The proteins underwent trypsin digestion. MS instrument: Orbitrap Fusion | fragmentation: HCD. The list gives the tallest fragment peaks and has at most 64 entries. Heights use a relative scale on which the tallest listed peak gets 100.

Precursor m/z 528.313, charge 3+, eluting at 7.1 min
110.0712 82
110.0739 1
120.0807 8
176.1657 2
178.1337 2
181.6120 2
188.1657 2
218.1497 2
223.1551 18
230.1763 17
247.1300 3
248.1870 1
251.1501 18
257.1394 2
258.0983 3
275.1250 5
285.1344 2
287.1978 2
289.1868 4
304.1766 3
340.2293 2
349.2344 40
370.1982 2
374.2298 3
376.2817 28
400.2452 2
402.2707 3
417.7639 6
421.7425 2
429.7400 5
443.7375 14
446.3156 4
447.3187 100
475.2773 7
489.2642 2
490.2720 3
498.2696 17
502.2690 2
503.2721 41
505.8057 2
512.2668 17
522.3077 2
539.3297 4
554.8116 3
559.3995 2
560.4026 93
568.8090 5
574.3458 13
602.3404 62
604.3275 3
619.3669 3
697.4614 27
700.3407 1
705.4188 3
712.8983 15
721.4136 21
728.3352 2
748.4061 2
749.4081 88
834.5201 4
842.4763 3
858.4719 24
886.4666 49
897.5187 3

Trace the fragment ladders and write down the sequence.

For the precursor at m/z 528.313 in charge state 3+, the neutral mass is 1581.917 Da.

Reading from the C-terminal end, the y series starts at water plus a proton (19.018):
y1 376.2817: +357.2639 = K(+229.16)
y2 447.3187: +71.0370 = A
y3 560.4026: +113.0839 = L/I
y4 697.4614: +137.0588 = H
y5 834.5201: +137.0587 = H
Going from the last y ion to the whole peptide (MH+): 748.40 = residues not identified by this step

b-ion series, N-terminus onward, starting at 1.007 (a proton):
b1 287.1978: +286.1905 = G with the terminal +229.16
b2 374.2298: +87.0320 = S
b3 503.2721: +129.0423 = E
b4 602.3404: +99.0683 = V
b5 749.4081: +147.0677 = F
b6 886.4666: +137.0585 = H

The peptide comes out as (+229.16)-GSEVFHHLAK(+229.16), calculated mass 1581.903 Da. These steps cannot tell L from I.

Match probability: 0.99
Interpreted peaks: 110.0712 [imm. H]; 120.0807 [imm. F]; 223.1551 [int. HL-CO]; 247.1300 [int. HH-CO]; 251.1501 [int. HL]; 257.1394 [int. FH-CO]; 275.1250 [int. HH]; 285.1344 [int. FH]; 287.1978 [b1]; 349.2344 [y4++]; 374.2298 [b2]; 376.2817 [y1]; 417.7639 [y5++]; 443.7375 [b6++]; 447.3187 [y2]; 475.2773 [a3]; 503.2721 [b3]; 512.2668 [b7++]; 522.3077 [p-H2O+++]; 560.4026 [y3]; 568.8090 [b8++]; 574.3458 [a4]; 602.3404 [b4]; 604.3275 [b9++]; 697.4614 [y4]; 721.4136 [a5]; 749.4081 [b5]; 834.5201 [y5]; 858.4719 [a6]; 886.4666 [b6]